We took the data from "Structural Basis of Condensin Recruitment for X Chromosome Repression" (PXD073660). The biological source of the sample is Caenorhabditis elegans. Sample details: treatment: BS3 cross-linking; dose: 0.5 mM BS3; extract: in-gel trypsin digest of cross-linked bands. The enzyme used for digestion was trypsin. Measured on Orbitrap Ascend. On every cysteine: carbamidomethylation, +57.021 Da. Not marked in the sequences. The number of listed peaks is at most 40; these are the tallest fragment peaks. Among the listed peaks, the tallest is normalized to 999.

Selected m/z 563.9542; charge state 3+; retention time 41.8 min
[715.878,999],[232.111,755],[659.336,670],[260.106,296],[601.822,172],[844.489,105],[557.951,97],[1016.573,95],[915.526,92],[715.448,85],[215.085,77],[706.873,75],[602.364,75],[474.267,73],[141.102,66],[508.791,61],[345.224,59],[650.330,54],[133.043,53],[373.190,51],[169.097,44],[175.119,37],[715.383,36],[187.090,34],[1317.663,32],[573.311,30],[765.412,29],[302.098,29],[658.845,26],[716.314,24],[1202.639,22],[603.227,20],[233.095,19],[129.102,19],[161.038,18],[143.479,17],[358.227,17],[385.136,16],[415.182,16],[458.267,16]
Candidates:
  CVLN[+0.9840]GETAEIKEGIR (0.99)
Mods: deamidation on N4; Theoretical neutral mass: 1688.8403 Da; Mass error: +0.3 ppm; Share of listed intensity explained: 91%; Backbone bonds with an ion: 13 of 14; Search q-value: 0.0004; Precursor neutral mass: 1688.841 Da; Order taken from the database: G13-I14
What each peak is:
* 133.04 = a1
* 175.12 = y1
* 232.11 = a2
* 260.11 = b2
* 302.10 = internal N[+0.9840]GE
* 345.22 = y3
* 358.23 = y6(2+)
* 373.19 = b3
* 415.18 = internal LN[+0.9840]GE
* 458.27 = y8(2+)
* 474.27 = y4
* 508.79 = y9(2+)
* 557.95 = precursor-H2O(3+)
* 573.31 = y10(2+)
* 601.82 = y11(2+)
* 602.36 = y5
* 650.33 = y12-H2O(2+)
* 659.34 = y12(2+)
* 706.87 = y13-H2O(2+)
* 715.45 = y6
* 715.88 = y13(2+)
* 765.41 = y14(2+)
* 844.49 = y7
* 915.53 = y8
* 1016.57 = y9
* 1202.64 = y11
* 1317.66 = y12